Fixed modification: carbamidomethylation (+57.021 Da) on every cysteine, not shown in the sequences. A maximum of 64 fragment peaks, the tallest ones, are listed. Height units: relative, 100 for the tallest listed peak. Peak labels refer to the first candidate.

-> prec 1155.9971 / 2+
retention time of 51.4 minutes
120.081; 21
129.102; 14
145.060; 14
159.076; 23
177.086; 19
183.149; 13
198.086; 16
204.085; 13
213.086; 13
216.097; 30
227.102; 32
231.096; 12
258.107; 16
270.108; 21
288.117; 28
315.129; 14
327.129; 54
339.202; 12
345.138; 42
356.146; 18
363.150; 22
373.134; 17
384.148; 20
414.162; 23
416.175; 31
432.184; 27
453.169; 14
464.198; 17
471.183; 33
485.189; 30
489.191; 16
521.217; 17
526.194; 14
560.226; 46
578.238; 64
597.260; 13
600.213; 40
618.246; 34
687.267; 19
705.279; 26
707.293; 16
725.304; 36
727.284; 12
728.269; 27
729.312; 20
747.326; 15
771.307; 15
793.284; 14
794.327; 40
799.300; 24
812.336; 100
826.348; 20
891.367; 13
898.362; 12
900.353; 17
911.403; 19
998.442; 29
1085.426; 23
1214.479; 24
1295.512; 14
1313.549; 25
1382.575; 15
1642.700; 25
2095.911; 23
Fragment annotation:
mz,ion
177.086,y2
363.150,y4
464.198,y5
521.217,y6
578.238,y7
725.304,y8
812.336,y9
911.403,y10
998.442,y11
159.076,b2
288.117,b3
416.175,b4
771.307,b7
900.353,b8
1214.479,b11
1313.549,b12
216.097,y3-H2O
345.138,y4-H2O
560.226,y7-H2O
707.293,y8-H2O
794.327,y9-H2O
270.108,b3-H2O
1382.575,b13-H2O
145.060,internal-GS
213.086,internal-TE-H2O
227.102,internal-PE
231.096,internal-TE
258.107,internal-EQ
315.129,internal-GEQ
356.146,internal-PEE
373.134,internal-EDQ
485.189,internal-PEEE
600.213,internal-PEEED
728.269,internal-PEEEDQ
120.081,imm F
Proposed peptide: TGEQPEEEDQAVSVSFGGTEGSA
Assignment confidence: 99%
Alternative assignments: none
PTMs: none
Formula: C94H143N25O43
Calculated monoisotopic mass: 2309.9772 Da
Protein: CRS1C-3 (Defa39, Q9D848)
Position in protein: 31-53
Protein's organism: Mus musculus
Residues whose order the peaks leave open: T1-G2, P5-E7, D9-A11, E20-G21, S22-A23

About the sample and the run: Material from Mus musculus was analysed. No protease was added before measurement. Acquisition was done on Q Exactive.